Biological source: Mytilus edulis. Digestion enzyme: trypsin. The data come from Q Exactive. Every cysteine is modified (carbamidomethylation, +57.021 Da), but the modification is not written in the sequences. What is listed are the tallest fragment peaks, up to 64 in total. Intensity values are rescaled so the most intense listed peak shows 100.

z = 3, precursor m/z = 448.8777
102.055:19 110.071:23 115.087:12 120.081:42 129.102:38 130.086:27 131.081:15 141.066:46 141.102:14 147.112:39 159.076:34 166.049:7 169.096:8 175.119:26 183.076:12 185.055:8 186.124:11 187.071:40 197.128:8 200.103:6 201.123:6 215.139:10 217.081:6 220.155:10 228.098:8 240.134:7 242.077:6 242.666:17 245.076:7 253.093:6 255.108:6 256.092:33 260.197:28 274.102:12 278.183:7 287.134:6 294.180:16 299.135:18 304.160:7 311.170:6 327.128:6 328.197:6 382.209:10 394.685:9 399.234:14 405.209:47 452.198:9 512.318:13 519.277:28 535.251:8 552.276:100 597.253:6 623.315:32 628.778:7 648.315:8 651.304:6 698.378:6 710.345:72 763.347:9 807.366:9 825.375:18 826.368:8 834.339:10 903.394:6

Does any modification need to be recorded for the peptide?
No, there is none to report.

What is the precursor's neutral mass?
1343.611 Da, the result of (m/z minus 1.00728) times 3.

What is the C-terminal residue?
It is lysine (K).

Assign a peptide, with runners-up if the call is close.
AQEIDHNNEFK
Estimated confidence: very high

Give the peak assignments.
Imm-E 102.055 | Imm-H 110.071 | Imm-F 120.081 | y1-H2O 129.102 | y1-NH3 130.086 | y1 147.112 | b2-NH3 183.076 | b2 200.103 | y2 294.180 | y6^2+ 394.685 | y3-H2O 405.209 | y7^2+ 452.198 | y10-NH3^2+ 628.778 | y5 651.304 | y7 903.394

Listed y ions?
y1, y2, y5, y6 and y7.

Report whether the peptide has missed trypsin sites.
The peptide contains none.